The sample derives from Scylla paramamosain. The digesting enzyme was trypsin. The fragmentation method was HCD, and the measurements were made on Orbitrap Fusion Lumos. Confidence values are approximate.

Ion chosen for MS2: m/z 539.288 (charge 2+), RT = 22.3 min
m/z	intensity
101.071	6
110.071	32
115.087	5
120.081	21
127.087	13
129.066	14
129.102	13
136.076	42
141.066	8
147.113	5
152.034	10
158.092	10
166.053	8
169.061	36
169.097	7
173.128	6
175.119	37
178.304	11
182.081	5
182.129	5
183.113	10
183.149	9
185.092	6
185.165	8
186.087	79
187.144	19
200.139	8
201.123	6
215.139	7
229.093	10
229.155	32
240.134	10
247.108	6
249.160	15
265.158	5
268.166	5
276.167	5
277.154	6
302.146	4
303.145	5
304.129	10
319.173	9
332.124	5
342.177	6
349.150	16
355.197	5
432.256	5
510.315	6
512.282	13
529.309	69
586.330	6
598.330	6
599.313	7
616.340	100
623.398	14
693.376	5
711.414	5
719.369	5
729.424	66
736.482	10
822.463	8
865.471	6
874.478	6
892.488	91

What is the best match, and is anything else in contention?
GQYLSPIGSR (99%)

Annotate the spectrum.
immonium Q = 101.071; immonium Y = 136.076; a_2 = 158.092; b_2-17 = 169.061; internal LS-28 = 173.128; y_1 = 175.119; internal LS-18 = 183.113; internal SP = 185.092; b_2 = 186.087; internal LS = 201.123; internal YL-28 = 249.160; y_5^2+ = 265.158; internal PIG = 268.166; internal YL = 277.154; y_3-17 = 302.146; y_3 = 319.173; b_3-17 = 332.124; b_3 = 349.150; internal SPIG = 355.197; y_4 = 432.256; y_5-17 = 512.282; y_5 = 529.309; y_6-18 = 598.330; y_6-17 = 599.313; y_6 = 616.340; y_7-18 = 711.414; y_7 = 729.424; y_8-18 = 874.478; y_8 = 892.488
Probable second peptide in the scan: NNLIIVVHR [z=2] - b_2 = 229.093; b_3 = 342.177; y_4 = 510.315; y_5 = 623.398; y_6 = 736.482